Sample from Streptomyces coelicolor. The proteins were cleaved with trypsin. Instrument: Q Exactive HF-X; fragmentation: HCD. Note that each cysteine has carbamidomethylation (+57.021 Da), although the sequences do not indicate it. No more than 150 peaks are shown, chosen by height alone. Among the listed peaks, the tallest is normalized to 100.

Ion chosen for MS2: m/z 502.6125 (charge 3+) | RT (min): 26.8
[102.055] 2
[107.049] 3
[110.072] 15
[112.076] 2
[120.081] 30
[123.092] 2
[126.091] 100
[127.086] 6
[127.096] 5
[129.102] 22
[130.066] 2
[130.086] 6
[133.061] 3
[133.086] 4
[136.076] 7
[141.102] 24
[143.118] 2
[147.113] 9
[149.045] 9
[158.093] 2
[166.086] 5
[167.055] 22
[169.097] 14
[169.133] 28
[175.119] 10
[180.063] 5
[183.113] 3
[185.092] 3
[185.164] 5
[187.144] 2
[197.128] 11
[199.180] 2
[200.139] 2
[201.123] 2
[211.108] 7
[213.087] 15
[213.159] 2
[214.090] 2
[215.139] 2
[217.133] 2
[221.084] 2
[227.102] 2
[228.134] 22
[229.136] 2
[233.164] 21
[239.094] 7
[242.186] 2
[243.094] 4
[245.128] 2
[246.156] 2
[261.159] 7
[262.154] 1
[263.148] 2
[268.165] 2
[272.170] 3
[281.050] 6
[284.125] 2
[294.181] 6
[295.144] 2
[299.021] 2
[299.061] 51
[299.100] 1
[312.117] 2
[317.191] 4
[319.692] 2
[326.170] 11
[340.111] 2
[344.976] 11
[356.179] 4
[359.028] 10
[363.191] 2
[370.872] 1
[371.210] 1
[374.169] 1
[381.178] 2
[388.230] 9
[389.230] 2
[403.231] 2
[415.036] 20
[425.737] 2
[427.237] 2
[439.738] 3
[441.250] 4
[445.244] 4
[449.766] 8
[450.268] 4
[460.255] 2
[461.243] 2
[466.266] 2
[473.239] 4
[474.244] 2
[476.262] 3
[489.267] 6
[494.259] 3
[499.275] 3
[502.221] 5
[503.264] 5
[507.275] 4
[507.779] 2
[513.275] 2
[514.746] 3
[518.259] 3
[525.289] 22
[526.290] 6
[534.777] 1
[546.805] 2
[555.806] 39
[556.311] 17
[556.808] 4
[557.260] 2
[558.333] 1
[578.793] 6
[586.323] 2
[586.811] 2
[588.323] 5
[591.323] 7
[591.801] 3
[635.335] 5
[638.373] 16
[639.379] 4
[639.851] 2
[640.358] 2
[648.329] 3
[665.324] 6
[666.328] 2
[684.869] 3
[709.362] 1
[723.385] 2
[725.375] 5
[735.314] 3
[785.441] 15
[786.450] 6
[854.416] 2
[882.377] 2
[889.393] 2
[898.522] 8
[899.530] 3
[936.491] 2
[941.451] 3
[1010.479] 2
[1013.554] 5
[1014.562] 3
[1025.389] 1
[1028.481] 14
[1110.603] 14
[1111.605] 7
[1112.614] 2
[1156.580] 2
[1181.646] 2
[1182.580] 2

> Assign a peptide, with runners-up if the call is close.
GK[Acetyl]PAPDLFLHAAAR - confident

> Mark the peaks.
110.072,Imm-H
120.081,Imm-F
126.091,Imm-K(ac)-17
127.096,Imm-K(ac)-17 isotope
143.118,Imm-K(ac)
158.093,y1-17
175.119,y1
200.139,a2
211.108,b2-17
228.134,b2
229.136,b2 isotope
246.156,y2
263.148,y5^2
284.125,APD internal
317.191,y3
319.692,y6^2
326.170,PDL internal
381.178,PAPD internal
388.230,y4
389.230,y4 isotope
441.250,y8-17^2
449.766,y8^2
450.268,y8^2 isotope
473.239,PDLF internal
474.244,PDLF internal isotope
489.267,DLFL internal
494.259,PAPDL internal
507.275,y9^2
507.779,y9^2 isotope
525.289,y5
526.290,y5 isotope
546.805,y10-18^2
555.806,y10^2
556.311,y10^2 isotope
556.808,y10^2 2nd isotope
586.323,PDLFL internal
586.811,b11-17^2
591.323,y11^2
638.373,y6
639.379,y6 isotope
639.851,y12^2
640.358,y12^2 isotope
723.385,PDLFLH internal
785.441,y7
786.450,y7 isotope
898.522,y8
899.530,y8 isotope
1013.554,y9
1014.562,y9 isotope
1110.603,y10
1111.605,y10 isotope
1112.614,y10 2nd isotope
1181.646,y11

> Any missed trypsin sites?
No missed sites.

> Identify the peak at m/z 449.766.
What appears at m/z 449.766 is y8^2, namely the last 8 residues (LFLHAAAR), charge 2+.

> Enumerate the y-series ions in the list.
y1, y2, y3, y4, y5, y6, y7, y8, y9, y10, y11 and y12.